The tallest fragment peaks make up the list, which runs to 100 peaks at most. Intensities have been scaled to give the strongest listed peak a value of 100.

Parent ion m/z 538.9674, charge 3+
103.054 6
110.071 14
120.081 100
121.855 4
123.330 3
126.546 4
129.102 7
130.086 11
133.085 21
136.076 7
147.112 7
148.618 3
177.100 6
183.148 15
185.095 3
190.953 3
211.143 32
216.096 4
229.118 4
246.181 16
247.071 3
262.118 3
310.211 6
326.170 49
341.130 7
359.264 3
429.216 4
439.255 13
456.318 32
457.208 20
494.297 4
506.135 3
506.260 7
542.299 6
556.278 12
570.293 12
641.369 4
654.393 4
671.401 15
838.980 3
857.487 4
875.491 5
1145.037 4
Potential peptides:
- IPLDMVAGFNTPLVK, very strong
Mods: none
Mass error: -2.9 ppm
Share of listed intensity explained: 77%
Cleavages seen: 9 of 14
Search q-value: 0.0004
Protein: BPI fold-containing family B member 1 (BPIFB1, Q8TDL5)
Species: Homo sapiens
Precursor neutral mass: 1613.880 Da
Matched peaks: [(120.081, "F immonium"), (326.170, "PLD internal"), (456.318, "y4+"), (211.143, "b2+"), (457.208, "PLDM internal"), (246.181, "y2+"), (671.401, "y6+"), (183.148, "a2+"), (439.255, "b4+"), (556.278, "PLDMV internal"), (570.293, "b5+"), (130.086, "y1-NH3+"), (147.112, "y1+"), (129.102, "y1-H2O+"), (542.299, "a5+"), (310.211, "PLV internal"), (875.491, "y8+"), (216.096, "NT internal"), (229.118, "LD internal"), (857.487, "y8-H2O+"), (359.264, "y3+"), (247.071, "DM internal"), (262.118, "FN internal")]

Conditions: The study covers Mycobacterium tuberculosis and Homo sapiens. Digestion protease: trypsin. Note that the data were acquired on Q Exactive with HCD fragmentation.